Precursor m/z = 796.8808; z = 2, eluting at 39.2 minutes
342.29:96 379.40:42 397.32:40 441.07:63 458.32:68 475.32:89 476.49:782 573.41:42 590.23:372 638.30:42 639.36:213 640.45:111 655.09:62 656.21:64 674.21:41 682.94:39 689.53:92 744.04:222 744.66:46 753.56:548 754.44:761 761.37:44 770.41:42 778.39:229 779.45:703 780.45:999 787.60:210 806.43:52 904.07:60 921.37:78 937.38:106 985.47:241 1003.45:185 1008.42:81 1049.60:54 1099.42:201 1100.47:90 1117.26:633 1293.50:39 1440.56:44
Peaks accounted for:
379.40	y3
397.32	b4-18
458.32	y4-18
476.49	y4
573.41	y5-17
590.23	y5
638.30	y11-18(2+)
655.09	b6-17
689.53	y6
761.37	y13(2+)
787.60	prec-18(2+)
921.37	y8
985.47	b9-18
1003.45	b9
1049.60	y9
1099.42	b10-18
1117.26	b10
1440.56	b13
Best candidate: AVEDEQMTVNPPEK[Label:13C(6)], probability 99%
PTMs: a heavy SILAC label on K14
Molecular formula: C60[13C]6H107N17O26S
Bond coverage: 8 of 13
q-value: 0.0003
Protein's organism: Mus musculus
Residues the ladder does not order: V2-E5, M7-T8, P12-E13

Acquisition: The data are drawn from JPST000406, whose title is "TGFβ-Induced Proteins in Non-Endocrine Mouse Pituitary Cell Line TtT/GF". The sample was sourced from Mus musculus. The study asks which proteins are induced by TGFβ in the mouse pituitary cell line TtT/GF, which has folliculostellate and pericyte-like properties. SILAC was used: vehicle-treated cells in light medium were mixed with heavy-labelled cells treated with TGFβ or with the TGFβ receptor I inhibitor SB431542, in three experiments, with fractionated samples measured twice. Experimental condition: strain: TtT/GF; material: cultured cells; silac mix: vehicle (light) and SB431542 TGFβ receptor I inhibitor (heavy); fraction: fraction 1. Protein cleavage by trypsin. The mass spectrometer was LTQ Orbitrap. Fragments were measured at unit resolution, so match them within 0.5 m/z.